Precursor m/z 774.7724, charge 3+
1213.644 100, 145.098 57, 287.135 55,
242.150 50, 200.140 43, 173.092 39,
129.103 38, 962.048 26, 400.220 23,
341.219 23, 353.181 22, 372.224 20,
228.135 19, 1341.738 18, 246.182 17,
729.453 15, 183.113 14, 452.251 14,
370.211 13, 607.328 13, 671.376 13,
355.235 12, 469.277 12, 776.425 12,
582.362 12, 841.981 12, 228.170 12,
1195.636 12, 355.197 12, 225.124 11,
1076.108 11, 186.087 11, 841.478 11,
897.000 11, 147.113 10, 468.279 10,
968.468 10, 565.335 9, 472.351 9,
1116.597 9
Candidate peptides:
- TANILQLQVKPSANDQELLVK 99%
Formula: C102H176N28O33
Calculated monoisotopic mass: 2321.2955 Da
Intensity explained: 85%
Bonds covered: 11 of 20
Protein match: BPI fold-containing family B member 1 (BPIFB1, Q8TDL5)
Position in protein: 91-111
Stretches of unproven order: T1-A2, L5-Q6, L7-V9, S12-D15, Q16-E17
Matched peaks: 147.11: y1 +K, 246.18: y2 +V, 472.35: y4 +LL, 729.45: y6 +QE, 1116.60: y10, 1213.64: y11 +P, 607.33: y11²⁺, 1341.74: y12 +K, 671.38: y12²⁺, 841.48: y15²⁺ +LQV, 962.05: y17²⁺ +LQ, 173.09: b2 +TA, 287.14: b3 +N, 400.22: b4 +I, 129.10: y1-H2O, 228.17: y2-H2O, 1195.64: y11-H2O, 776.43: y14-NH3²⁺, 897.00: y16-NH3²⁺, 145.10: a2, 372.22: a4, 186.09: int AN, 200.14: int NI-CO, 228.14: int NI, 242.15: int LQ, 341.22: int NIL, 355.24: int ILQ, 370.21: int QLQ, 469.28: int NILQ, 841.98: y15²⁺ iso1

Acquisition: The analysed material came from Homo sapiens. The experiment used HCD for fragmentation.